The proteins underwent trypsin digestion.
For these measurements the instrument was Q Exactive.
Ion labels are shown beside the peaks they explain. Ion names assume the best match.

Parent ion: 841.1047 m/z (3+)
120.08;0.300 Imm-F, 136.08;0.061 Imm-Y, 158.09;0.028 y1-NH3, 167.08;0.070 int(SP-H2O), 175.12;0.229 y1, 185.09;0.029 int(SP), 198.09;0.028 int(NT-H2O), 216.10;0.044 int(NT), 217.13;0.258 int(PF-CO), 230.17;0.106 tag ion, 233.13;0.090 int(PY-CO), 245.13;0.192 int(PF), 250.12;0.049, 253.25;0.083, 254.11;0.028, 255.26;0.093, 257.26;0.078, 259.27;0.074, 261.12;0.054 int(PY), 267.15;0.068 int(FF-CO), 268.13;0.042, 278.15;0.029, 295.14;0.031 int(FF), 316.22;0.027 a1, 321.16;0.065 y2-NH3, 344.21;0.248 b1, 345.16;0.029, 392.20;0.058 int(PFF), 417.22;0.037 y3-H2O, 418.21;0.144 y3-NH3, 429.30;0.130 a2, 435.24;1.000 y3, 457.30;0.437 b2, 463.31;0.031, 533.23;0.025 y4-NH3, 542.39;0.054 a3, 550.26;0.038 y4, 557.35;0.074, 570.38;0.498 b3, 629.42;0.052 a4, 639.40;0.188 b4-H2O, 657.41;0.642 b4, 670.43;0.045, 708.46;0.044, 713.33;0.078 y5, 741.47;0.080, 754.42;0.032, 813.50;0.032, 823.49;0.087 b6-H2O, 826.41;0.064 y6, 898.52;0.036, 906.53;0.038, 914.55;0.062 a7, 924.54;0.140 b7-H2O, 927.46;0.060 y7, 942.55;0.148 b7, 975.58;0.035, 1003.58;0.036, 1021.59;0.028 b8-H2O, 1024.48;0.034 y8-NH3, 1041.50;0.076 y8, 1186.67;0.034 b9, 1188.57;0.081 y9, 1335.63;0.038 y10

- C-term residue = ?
  The residue is arginine (R).

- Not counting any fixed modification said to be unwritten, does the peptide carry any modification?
  Yes, report a TMT 6/10/11-plex tag on the N-terminus.

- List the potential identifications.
  #1 [TMT6plex]-NLLSPSTPFFFNTLYDPYR (prob. 0.99)

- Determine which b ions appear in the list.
  b1, b2, b3, b4, b7 and b9.